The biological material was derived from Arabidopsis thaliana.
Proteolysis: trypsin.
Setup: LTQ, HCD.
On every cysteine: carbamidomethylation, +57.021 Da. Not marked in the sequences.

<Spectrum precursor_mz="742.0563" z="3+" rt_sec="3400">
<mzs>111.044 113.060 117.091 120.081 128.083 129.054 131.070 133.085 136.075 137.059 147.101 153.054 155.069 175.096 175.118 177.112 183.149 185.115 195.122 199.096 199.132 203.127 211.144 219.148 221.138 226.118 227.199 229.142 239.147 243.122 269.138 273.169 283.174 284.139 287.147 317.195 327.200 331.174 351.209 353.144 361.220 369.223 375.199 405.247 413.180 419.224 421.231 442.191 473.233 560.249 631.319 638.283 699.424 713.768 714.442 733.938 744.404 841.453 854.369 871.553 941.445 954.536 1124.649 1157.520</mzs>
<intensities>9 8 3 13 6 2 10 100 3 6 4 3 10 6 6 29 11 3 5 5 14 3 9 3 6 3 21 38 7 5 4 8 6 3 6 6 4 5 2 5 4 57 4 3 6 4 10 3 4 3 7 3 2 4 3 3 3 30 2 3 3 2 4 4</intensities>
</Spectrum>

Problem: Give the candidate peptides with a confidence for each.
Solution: ESPGAPWEFVGLLPLFDPPR
How sure: 0.99
Not ruled out: -

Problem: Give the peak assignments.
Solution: imm(F) 120.081 | y1 175.118 | y3(2+) 185.115 | PGA internal 226.118 | b4-H2O 353.144 | y3 369.223 | PWE internal 413.180 | y7(2+) 421.231 | b5 442.191 | PWEF internal 560.249 | y5 631.319 | y6 744.404 | y7 841.453 | b8 854.369 | y8 954.536 | y10 1124.649 | b11 1157.520

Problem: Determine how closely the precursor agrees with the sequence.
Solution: Calculated m/z: 742.0528; error: +4.8 ppm.

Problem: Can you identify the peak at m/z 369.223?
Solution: mz=369.223; ion=y3; description=the last 3 residues (PPR), charge 1+

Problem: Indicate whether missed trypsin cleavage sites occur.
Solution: Zero missed sites.